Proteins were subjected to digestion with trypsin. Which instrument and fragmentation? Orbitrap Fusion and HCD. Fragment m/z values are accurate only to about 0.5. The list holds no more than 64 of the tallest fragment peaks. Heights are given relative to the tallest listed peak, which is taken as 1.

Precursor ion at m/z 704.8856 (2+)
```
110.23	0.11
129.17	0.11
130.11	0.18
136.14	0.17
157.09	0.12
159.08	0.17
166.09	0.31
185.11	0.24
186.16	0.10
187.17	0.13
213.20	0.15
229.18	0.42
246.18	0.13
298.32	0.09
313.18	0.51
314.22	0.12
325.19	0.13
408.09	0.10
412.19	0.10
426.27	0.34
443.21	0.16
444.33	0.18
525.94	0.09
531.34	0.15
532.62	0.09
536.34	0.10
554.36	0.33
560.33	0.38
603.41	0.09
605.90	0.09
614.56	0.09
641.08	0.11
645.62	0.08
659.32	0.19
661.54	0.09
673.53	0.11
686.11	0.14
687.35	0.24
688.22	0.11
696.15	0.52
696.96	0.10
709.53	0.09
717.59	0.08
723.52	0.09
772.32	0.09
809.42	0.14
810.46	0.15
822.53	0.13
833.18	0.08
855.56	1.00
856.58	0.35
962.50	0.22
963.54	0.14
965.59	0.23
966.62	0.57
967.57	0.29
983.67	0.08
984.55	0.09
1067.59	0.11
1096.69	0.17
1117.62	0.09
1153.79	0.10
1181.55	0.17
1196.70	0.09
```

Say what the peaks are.
444.33 [y4+], 531.34 [y5+ +S], 687.35 [y7+ +GV], 855.56 [y9+ +PA], 983.67 [y10+ +Q], 1096.69 [y11+ +L], 166.09 [b1+ +[+27.9949]-H], 313.18 [b2+ +F], 426.27 [b3+ +L], 554.36 [b4+ +Q], 129.17 [y1-H2O+], 130.11 [y1-NH3+], 966.62 [y10-NH3+], 536.34 [b4-H2O+], 965.59 [b9+ or y10-H2O+], 696.15 [parent-H2O++], 110.23 [imm H], 688.22 [y7+ isotope], 856.58 [y9+ isotope], 967.57 [y10-NH3+ isotope]

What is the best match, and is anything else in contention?
- [+27.9949]-HFLQPAGVSPSLK [probable, 85%]